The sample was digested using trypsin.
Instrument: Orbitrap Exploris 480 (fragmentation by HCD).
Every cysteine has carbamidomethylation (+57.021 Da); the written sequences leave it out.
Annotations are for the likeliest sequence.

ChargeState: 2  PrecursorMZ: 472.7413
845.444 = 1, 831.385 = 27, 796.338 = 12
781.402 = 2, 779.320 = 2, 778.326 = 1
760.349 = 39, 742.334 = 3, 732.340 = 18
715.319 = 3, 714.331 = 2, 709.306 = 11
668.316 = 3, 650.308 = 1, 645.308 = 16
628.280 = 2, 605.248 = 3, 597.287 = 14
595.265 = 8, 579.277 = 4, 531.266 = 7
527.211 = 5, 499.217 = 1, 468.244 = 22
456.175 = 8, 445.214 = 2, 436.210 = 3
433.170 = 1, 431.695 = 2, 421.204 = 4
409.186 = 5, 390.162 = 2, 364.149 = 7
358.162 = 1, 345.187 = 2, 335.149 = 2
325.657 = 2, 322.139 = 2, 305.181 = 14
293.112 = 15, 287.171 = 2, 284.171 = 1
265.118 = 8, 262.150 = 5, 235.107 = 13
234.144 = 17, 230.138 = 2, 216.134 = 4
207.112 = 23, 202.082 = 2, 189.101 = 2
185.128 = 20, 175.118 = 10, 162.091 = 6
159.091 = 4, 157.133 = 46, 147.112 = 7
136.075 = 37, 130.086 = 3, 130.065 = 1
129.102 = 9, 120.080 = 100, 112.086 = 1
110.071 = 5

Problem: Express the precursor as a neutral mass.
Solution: A neutral mass of 943.468 Da follows from (m/z − 1.00728) × 2.

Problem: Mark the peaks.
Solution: 147.112 [y(1)], 234.144 [y(2)], 305.181 [y(3)], 468.244 [y(4)], 597.287 [y(5)], 760.349 [y(6)], 831.385 [y(7)], 185.128 [b(2)], 129.102 [y(1)-H2O], 130.086 [y(1)-NH3], 216.134 [y(2)-H2O], 287.171 [y(3)-H2O], 579.277 [y(5)-H2O], 742.334 [y(6)-H2O], 157.133 [a(2)], 207.112 [int(AY-CO)], 235.107 [int(AY)], 265.118 [int(YE-CO)], 293.112 [int(YE)], 322.139 [int(YAS)], 364.149 [int(AYE)], 456.175 [int(YEY)], 527.211 [int(AYEY)], 136.075 [Imm-Y]

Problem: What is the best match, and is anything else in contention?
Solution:
1. LAYEYASK [0.99]

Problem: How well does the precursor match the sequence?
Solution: Theoretical m/z 472.7398; mass error +3.1 ppm.